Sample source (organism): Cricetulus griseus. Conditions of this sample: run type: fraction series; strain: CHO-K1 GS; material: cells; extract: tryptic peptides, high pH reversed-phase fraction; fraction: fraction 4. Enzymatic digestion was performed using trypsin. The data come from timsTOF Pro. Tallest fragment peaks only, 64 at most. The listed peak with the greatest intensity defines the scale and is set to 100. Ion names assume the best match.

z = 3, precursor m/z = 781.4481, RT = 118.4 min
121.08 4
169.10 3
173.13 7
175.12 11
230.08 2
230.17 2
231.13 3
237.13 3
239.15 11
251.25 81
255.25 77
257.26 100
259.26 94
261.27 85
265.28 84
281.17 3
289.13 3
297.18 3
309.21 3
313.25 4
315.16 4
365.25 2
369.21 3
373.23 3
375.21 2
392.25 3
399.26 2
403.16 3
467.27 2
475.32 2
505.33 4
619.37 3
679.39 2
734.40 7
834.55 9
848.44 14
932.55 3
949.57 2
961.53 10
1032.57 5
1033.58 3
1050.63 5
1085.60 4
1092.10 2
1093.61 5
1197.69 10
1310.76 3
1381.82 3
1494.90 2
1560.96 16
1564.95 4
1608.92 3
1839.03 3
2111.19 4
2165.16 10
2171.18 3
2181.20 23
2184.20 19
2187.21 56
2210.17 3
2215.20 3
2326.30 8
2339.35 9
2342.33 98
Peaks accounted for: 175.12 -> y1; 834.55 -> y4; 949.57 -> y5; 1050.63 -> y6; 1197.69 -> y7; 1310.76 -> y8; 1381.82 -> y9; 1494.90 -> y10; 1608.92 -> y11; 392.25 -> b1; 505.33 -> b2; 619.37 -> b3; 734.40 -> b4; 848.44 -> b5; 961.53 -> b6; 1032.57 -> b7; 932.55 -> y5-NH3; 1033.58 -> y6-NH3; 2342.33 -> prec
Top candidate: [+304.2071]-SINDNIAIFTDVQK[+304.2071]R
Chance of being right: 90%
Formula: C91[13C]14H174N24[15N]4O31; Monoisotopic mass: 2341.3251 Da; Error: -1.1 ppm; Intensity explained: 20%; Backbone bonds with an ion: 12 of 14; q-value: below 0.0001; Source protein: Cytoskeleton-associated protein 4 isoform X2 (Ckap4, A0A9J7F639); Residues: 226-240; Organism: Cricetulus griseus; Precursor neutral mass: 2341.322 Da; Residues whose order the peaks leave open: V12-K14